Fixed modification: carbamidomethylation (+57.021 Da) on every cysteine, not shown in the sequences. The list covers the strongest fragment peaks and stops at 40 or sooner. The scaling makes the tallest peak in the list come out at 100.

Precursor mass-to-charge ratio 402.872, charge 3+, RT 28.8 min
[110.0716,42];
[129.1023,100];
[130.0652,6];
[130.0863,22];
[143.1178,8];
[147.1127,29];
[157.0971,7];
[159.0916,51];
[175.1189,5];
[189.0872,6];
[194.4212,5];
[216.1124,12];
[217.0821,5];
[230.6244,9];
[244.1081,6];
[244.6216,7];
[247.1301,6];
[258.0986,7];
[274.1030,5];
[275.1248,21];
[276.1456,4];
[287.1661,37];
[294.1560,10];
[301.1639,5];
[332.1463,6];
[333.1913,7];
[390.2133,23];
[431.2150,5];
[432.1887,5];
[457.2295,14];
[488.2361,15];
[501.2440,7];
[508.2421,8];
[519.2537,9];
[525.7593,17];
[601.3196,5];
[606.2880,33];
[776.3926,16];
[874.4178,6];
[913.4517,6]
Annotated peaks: y1 = 147.11 | y2 = 333.19 | y3 = 390.21 | y4 = 519.25 | y5 = 606.29 | y7 = 776.39 | y8 = 913.45 | y8(2+) = 457.23 | y9(2+) = 525.76 | b2 = 157.10 | b3 = 294.16 | b4 = 431.22 | b4(2+) = 216.11 | b5 = 488.24 | b5(2+) = 244.62 | b6 = 601.32 | b6(2+) = 301.16 | b9 = 874.42 | y1-17 = 130.09 | y4-18 = 501.24 | b3-18 = 276.15 | a2 = 129.10 | internal SE-28 = 189.09 | internal SE = 217.08 | internal GW = 244.11 | internal HH-28 = 247.13 | internal SEG = 274.10 | internal HH = 275.12 | internal HHG = 332.15 | imm(H) = 110.07 | imm(W) = 159.09
Suggested sequence: GVHHGLSEGWK [confident, 99%]
Molecular formula: C54H79N17O15
Theoretical neutral mass: 1205.5942 Da
Bond coverage: 9 of 10
Precursor neutral mass: 1205.594 Da
Order not shown by the fragments: G1-V2

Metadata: The sample originates from Homo sapiens. Recorded for this sample: material: saliva; clinical group: healthy; fraction: 8. Fragmentation | HCD.